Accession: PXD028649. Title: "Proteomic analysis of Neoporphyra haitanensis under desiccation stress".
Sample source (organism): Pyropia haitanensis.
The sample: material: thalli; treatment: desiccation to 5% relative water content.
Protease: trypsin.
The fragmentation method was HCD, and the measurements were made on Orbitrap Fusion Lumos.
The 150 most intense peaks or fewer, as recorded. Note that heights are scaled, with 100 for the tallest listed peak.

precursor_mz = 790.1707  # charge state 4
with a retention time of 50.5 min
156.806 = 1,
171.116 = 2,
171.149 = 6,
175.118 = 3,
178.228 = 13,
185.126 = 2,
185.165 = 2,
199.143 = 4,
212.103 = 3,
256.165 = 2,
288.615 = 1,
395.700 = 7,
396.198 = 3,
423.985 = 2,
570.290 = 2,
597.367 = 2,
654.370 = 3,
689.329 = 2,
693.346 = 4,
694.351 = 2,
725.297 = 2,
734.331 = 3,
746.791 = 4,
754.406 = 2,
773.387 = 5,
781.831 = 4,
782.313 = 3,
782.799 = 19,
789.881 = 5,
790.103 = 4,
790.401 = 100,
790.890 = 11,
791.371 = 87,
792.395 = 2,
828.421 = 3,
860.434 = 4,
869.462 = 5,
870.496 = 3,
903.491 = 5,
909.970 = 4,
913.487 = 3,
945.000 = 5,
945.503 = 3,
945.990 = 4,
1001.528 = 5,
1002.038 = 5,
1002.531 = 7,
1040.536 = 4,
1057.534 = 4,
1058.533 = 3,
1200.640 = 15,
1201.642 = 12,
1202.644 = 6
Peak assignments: 175.118: y1, 395.700: y7 2+, 1002.531: y9, 1200.640: y11, 945.000: y18 2+, 1001.528: y19 2+, 199.143: b2, 256.165: b3, 597.367: b6, 654.370: b7, 1057.534: b11, 1040.536: b11-NH3, 171.149: a2, 396.198: y7 2+ isotope, 945.503: y18 2+ isotope, 1002.038: y19 2+ isotope, 1058.533: b11 isotope, 1201.642: y11 isotope, 1202.644: y11 2nd isotope
Putative peptide: VVGIDLGTTNSVIAVM[+15.9949]EGGKPTVIPNAEGFR, 0.90
PTMs: oxidation on M16
Chemical formula: C138H229N37O45S
Error: +1.5 ppm
Intensity explained: 24%
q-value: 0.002
Residues the ladder does not order: I4-L6, T8-S11, A14-K20, P21-T22, V23-I24, P25-F30